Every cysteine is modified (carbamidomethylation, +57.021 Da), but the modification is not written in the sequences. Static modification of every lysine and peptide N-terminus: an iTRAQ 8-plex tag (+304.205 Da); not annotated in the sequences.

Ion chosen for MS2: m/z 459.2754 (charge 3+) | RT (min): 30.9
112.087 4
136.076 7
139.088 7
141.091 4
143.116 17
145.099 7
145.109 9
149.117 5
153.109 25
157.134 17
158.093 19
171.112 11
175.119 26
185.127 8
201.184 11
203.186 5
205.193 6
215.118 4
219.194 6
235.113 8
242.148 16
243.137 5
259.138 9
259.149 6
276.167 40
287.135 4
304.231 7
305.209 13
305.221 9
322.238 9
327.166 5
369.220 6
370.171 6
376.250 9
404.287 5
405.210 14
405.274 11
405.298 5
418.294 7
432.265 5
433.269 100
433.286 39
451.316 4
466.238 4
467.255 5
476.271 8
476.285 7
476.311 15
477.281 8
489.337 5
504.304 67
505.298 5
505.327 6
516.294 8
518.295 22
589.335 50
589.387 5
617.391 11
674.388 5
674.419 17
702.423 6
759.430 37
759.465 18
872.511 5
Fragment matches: imm. R-NH3 = 112.09, int(IG-CO) = 143.12, int(AI-CO) = 157.13, y1-NH3 = 158.09, int(IG) = 171.11, y1 = 175.12, int(AI) = 185.13, int(AIG) = 242.15, y2-NH3 = 259.14, y2 = 276.17, y3 = 405.21, a1 = 405.27, b1 = 433.27, a2 = 476.31, b2 = 504.30, y4 = 518.30, y5 = 589.34, a3 = 589.39, b3 = 617.39, b4 = 674.42, y6 = 702.42, y7 = 759.43, y8 = 872.51
ID: QAIGIALETR (0.99)
Mods: only the fixed ones | Elemental formula: C53[13C]7H106N17[15N]O18 | Explained intensity: 62% | Backbone bonds with an ion: 9 of 9 | Protein match: 26S proteasome non-ATPase regulatory subunit 1 (PSMD1, A0ABI7YI52) | Location: 149-158 | Organism: Felis catus | Neutral mass: 1374.804 Da | Residues the ladder does not order: none

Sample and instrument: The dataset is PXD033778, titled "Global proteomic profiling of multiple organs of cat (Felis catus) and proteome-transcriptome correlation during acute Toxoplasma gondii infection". Sample: Felis catus. Experimental condition: time: 7 days post-infection. Proteolytic enzyme: trypsin. Source instrument: TripleTOF 5600.